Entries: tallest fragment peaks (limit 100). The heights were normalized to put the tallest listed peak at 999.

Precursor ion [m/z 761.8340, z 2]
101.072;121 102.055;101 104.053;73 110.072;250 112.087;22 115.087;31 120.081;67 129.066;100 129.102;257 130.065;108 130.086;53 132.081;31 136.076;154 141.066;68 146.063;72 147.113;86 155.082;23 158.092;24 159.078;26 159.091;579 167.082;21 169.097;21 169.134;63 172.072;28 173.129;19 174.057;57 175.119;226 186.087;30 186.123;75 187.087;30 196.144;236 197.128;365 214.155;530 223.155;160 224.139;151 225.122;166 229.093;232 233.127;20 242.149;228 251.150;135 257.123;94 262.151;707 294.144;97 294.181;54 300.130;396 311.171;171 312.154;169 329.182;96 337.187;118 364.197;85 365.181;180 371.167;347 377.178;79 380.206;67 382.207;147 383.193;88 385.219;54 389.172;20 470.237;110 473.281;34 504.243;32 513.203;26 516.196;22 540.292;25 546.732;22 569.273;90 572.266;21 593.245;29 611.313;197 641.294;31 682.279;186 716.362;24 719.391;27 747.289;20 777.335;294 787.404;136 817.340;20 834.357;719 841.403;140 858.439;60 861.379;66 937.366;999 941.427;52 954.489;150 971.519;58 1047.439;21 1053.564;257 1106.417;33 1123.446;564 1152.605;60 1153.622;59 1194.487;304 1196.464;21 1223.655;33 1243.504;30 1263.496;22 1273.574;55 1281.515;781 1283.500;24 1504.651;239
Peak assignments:
101.072  a1
102.055  imm(E)
112.087  imm(R-NH3)
155.082  GP internal
158.092  y1-NH3
159.091  imm(W)
175.119  y1
214.155  a2
224.139  b2-H2O
225.122  b2-NH3
242.149  b2
262.151  y2
311.171  b3-H2O
312.154  b3-NH3
329.182  b3
377.178  y3
382.207  b4-H2O
383.193  b4-NH3
389.172  y7++
516.196  PSSED internal
569.273  b5-NH3
777.335  y7
834.357  y8
937.366  y9
1106.417  y10-NH3
1123.446  y10
1194.487  y11
1243.504  b12-H2O
1263.496  y12-H2O
1281.515  y12
Possible sequences:
- QLSAWCGPSSEDSR (0.99)
Chemical formula: C62H95N19O24S | Monoisotopic mass: 1521.6518 Da | Precursor error: +1.1 ppm | Bonds covered: 9 of 13 | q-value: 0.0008 | Measured neutral mass: 1521.653 Da | Residues the ladder does not order: Q1-L2, P8-E11

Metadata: Sampled organism(s): Homo sapiens. Recorded for this sample: strain: MCF7; material: whole cell lysate; extract: affinity pull-down on immobilised UNC0965 (biotinylated UNC0638). Digested with trypsin. The instrument was Q Exactive. Fragment peaks have been charge-reduced to 1+ wherever their charge could be determined.